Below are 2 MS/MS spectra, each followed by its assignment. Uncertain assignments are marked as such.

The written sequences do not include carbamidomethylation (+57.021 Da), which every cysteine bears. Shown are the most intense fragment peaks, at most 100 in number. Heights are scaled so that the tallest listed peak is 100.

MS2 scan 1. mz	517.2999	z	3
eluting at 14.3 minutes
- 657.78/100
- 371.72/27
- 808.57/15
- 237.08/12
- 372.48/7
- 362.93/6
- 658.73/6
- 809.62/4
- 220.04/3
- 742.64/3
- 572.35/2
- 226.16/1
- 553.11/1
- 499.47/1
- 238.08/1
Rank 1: VHPIVFDPKTGAIR - tentative, 60%
Measured neutral mass: 1548.878 Da
Peak labels:
m/z 657.78: y12^2+
m/z 371.72: y7^2+
m/z 808.57: b7
m/z 237.08: b2
m/z 809.62: b7 isotope
m/z 742.64: y7

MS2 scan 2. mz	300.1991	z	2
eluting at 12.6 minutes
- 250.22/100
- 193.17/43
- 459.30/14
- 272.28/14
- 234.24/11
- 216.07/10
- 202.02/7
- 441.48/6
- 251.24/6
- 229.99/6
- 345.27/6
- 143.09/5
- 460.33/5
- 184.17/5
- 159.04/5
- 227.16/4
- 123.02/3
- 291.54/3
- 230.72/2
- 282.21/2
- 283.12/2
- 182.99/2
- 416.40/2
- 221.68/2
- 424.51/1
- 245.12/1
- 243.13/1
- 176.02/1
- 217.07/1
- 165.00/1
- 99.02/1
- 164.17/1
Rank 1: none found
Measured neutral mass: 598.384 Da

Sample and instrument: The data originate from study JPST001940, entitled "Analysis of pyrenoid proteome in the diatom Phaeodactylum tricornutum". Origin (species): Phaeodactylum tricornutum. In vivo crosslinking with photoreactive amino acids, enrichment of Rubisco (RbcL)-containing fractions, LC-MS/MS on an LTQ Orbitrap. Cleavage enzyme: trypsin. MS used: LTQ Orbitrap. Low-resolution MS/MS; allow 0.5 m/z on fragment masses.